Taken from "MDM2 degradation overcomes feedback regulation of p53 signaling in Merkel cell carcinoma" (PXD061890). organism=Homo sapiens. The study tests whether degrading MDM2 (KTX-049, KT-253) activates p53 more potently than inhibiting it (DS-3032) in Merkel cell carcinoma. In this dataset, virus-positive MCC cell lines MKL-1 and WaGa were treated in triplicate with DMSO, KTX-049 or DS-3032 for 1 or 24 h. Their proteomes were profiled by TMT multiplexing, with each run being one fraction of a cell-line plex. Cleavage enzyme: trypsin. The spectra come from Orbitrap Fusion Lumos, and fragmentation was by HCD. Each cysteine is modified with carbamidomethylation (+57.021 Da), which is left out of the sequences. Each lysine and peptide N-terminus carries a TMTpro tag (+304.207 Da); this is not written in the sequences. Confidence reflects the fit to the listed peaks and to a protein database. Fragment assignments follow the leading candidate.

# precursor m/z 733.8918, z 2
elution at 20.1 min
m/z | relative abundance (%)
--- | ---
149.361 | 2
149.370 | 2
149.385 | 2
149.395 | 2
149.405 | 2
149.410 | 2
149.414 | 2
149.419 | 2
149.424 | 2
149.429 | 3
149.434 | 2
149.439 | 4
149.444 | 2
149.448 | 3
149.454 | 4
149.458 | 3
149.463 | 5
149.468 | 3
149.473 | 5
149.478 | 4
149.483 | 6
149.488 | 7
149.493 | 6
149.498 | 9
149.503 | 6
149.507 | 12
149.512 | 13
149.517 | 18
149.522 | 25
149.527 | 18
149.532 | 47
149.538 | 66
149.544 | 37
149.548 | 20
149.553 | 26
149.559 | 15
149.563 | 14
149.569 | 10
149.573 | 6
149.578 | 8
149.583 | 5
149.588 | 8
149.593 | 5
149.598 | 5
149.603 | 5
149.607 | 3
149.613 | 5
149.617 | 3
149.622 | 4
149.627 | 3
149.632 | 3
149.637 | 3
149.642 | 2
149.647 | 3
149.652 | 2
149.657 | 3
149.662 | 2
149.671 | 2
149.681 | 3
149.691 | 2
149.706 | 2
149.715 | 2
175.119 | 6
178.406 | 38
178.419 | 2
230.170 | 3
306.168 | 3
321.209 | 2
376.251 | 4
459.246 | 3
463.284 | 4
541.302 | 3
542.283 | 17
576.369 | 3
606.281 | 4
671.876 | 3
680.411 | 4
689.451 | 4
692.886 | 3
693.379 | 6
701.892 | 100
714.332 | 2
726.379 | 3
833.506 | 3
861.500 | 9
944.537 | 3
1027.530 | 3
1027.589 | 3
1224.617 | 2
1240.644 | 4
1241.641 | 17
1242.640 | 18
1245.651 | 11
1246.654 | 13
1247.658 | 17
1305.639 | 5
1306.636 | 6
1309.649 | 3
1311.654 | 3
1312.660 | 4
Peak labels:
- 175.119: y1 +R
- 459.246: y3 +HF
- 606.281: y4 +M(ox)
- 376.251: b1 +A
- 463.284: b2 +S
- 576.369: b3 +L
- 689.451: b4 +L
- 861.500: b6 +GD
- 542.283: y4-CH4SO
- 714.332: y6-CH4SO
- 1027.530: y9-CH4SO
- 944.537: b7-CH4SO
- 833.506: a6
- 701.892: precursor-CH4SO^2
Possible sequences:
1. ASLLGDM(ox)HFR (90%)
Formula: C58[13C]7H104N16[15N]2O18S | Precursor error: +1.2 ppm | Protein: RNA-binding protein FXR2 (FXR2, P51116) | Taxon: Homo sapiens | Neutral mass: 1465.769 Da